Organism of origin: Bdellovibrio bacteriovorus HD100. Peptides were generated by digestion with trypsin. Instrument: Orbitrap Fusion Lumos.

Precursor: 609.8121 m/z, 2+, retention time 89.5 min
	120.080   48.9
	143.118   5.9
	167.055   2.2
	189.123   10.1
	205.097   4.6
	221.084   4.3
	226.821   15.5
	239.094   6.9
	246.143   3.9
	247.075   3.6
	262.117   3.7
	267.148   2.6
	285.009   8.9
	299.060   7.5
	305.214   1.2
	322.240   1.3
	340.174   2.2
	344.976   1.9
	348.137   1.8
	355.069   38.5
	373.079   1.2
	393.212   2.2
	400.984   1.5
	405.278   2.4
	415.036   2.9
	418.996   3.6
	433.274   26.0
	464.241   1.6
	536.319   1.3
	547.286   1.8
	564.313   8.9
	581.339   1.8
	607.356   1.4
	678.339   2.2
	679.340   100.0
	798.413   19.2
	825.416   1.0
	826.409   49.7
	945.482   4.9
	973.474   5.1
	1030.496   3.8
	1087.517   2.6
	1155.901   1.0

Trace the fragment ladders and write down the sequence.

Precursor m/z 609.8121 at 2+ works out to 1217.610 Da neutral mass.

y ions, from the C-terminus, starting at water plus a proton (19.018):
y2 189.123: +170.105 = a gap (could be A + V, or G + L/I, in either order)
y3 246.143: +57.020 = G
y4 393.212: +147.069 = F
From: last y ion; to: whole peptide (MH+); difference: 825.40 = an open gap

b series (read from the N-terminus; start 1.007, a proton):
b1 433.274: +432.267 = Q with the terminal +304.21
b2 564.313: +131.039 = M
b3 679.340: +115.027 = D
b4 826.409: +147.069 = F
b5 973.474: +147.065 = F
b6 1030.496: +57.022 = G
b7 1087.517: +57.021 = G
Final b -> MH+ less water: 113.09 = L/I

Calculated mass 1217.608 Da; matched peptide [TMTpro]-QMDFFGGL. Note that the steps do not separate L from I.

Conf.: high, 99%
Interpreted peaks: 120.080 imm. F; 189.123 y2; 205.097 internal FG; 246.143 y3; 247.075 internal MD; 262.117 internal FGG; 305.214 tag ion; 393.212 y4; 405.278 a1; 433.274 b1; 536.319 a2; 547.286 b2-NH3; 564.313 b2; 679.340 b3; 798.413 a4; 826.409 b4; 945.482 a5; 973.474 b5; 1030.496 b6; 1087.517 b7